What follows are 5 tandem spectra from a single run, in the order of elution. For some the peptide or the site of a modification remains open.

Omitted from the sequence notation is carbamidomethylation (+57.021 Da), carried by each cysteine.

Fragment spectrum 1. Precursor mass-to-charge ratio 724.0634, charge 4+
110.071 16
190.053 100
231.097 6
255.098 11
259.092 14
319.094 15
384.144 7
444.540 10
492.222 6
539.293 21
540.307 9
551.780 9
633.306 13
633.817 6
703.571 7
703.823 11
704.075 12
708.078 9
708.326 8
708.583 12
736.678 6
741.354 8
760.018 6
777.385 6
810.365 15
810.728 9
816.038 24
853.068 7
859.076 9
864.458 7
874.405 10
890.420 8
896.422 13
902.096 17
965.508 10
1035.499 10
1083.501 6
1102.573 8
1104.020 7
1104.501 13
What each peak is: 190.05: b1+; 816.04: y23+++; 539.29: y5+; 110.07: imm. H; 319.09: b2+; 259.09: EE internal; 633.31: y11++; 255.10: b2-CH4SO+; 551.78: y10++; 741.35: y13++; 231.10: TE internal; 760.02: y21+++; 492.22: PAAHD internal
Proposed peptide: [+42.0106]-M[+15.9949]EEPAAHDTEATATDYHTTSHPGTHK
P(correct): 90%
Runners-up: none in contention
Calculated mass: 2892.2257 Da; Share of listed intensity explained: 50%

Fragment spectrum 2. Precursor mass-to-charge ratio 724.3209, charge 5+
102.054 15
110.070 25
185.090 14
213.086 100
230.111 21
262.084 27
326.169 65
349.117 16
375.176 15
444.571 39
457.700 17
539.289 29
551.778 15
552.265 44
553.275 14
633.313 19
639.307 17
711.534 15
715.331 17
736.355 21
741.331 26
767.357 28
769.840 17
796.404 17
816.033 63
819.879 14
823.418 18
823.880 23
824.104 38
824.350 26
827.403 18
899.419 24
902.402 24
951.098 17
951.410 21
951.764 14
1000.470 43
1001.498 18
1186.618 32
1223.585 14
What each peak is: 213.09: b2+; 326.17: b3+; 816.03: y23+++; 552.27: b5+; 539.29: y5+; 767.36: b7+; 741.33: y13++; 110.07: imm. H; 633.31: y11++; 639.31: b6+; 951.10: y26+++; 102.05: imm. E; 551.78: y10++; 185.09: a2+
Proposed peptide: PDIPESQM[+15.9949]EEPAAHDTEATATDYHTTSHPGTHK
P(correct): 90%
Runners-up: none in contention
Calculated mass: 3616.5648 Da; Share of listed intensity explained: 46%

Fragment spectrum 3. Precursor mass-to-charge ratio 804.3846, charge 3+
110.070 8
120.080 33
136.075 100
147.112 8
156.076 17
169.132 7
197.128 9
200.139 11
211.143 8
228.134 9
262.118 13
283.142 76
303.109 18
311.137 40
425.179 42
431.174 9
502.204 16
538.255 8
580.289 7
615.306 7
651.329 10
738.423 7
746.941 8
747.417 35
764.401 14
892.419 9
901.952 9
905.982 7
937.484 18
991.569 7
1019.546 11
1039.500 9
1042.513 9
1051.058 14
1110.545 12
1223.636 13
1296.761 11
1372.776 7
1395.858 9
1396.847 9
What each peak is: 136.08: imm. Y; 283.14: a2+; 425.18: b3+; 311.14: b2+; 120.08: imm. F; 303.11: y2+; 156.08: y1+; 502.20: y4+; 262.12: FN internal; 200.14: NL-CO internal; 651.33: b12++; 1042.51: y19-NH3++; 431.17: y3+; 228.13: NL internal; 538.26: b10++; 110.07: imm. H
Proposed peptide: YFNLASQGGHILAFYNLAQM[+15.9949]H
P(correct): 90%
Runners-up: none in contention
Calculated mass: 2410.1528 Da; Share of listed intensity explained: 62%

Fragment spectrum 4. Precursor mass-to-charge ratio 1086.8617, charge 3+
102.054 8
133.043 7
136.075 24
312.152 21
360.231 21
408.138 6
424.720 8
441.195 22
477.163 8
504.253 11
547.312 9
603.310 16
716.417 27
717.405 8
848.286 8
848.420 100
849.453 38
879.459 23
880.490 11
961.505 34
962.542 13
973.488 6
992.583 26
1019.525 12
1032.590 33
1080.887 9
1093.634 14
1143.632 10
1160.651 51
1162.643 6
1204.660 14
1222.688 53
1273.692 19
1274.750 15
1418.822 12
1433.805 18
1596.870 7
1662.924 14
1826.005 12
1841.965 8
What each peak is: 848.42: y7+; 961.51: y8+; 136.08: imm. Y; 360.23: y3+; 1273.69: y11+; 1080.89: parent-H2O+++; 424.72: y7++; 102.05: imm. E; 133.04: imm. C(cam)
Proposed peptide: [+42.0106]-AGGYEVIYLTEPVVEYCIQALPEFDGKR
P(correct): 60%
Runners-up: none in contention

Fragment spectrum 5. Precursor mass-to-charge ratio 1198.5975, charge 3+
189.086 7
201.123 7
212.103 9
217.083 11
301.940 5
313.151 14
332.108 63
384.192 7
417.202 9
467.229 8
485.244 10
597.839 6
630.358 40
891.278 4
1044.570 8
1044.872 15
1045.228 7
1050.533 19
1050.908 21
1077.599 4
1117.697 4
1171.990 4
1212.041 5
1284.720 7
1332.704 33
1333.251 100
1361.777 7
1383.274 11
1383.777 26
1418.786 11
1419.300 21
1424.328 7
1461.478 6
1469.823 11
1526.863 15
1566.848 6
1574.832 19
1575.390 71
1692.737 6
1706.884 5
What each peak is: 332.11: b3+; 630.36: y6+; 1332.70: y24++; 313.15: PNT internal; 217.08: b2+; 189.09: a2+
Proposed peptide: SEDIPNTATPGNSVGFLLRPFNFFPEDPSLASR with an M+1 precursor
P(correct): 55%
Runners-up: none in contention

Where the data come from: This sample is of Homo sapiens origin. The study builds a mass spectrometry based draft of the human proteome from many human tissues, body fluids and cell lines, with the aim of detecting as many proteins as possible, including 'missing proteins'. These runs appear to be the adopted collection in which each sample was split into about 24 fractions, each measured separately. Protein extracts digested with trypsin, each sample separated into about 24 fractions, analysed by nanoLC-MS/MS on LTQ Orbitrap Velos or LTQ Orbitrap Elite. Tandem mass spectra were obtained by HCD.